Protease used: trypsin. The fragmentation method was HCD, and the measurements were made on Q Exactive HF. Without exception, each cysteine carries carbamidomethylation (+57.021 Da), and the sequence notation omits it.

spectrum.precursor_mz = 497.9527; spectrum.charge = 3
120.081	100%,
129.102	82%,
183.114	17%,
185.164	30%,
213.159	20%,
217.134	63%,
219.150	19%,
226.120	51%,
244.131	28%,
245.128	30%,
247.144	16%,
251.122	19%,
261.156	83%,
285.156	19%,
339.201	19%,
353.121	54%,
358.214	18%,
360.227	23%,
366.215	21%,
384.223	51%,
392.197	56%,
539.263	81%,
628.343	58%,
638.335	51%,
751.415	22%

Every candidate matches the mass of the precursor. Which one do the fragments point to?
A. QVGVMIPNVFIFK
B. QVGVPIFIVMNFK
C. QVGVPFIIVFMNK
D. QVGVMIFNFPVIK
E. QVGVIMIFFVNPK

C: QVGVPFIIVFMNK.

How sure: 0.99
Identified fragments: {"120.081": "imm. F", "129.102": "y1-H2O", "185.164": "int IV-CO", "213.159": "int IV", "217.134": "int PF-CO", "219.150": "int VF-CO", "244.131": "y2-NH3", "245.128": "int PF", "247.144": "int VF", "261.156": "y2", "285.156": "b3", "358.214": "int PFI", "360.227": "int IVF", "366.215": "b4-H2O", "384.223": "b4", "392.197": "y3", "539.263": "y4", "628.343": "b6", "638.335": "y5", "751.415": "y6"}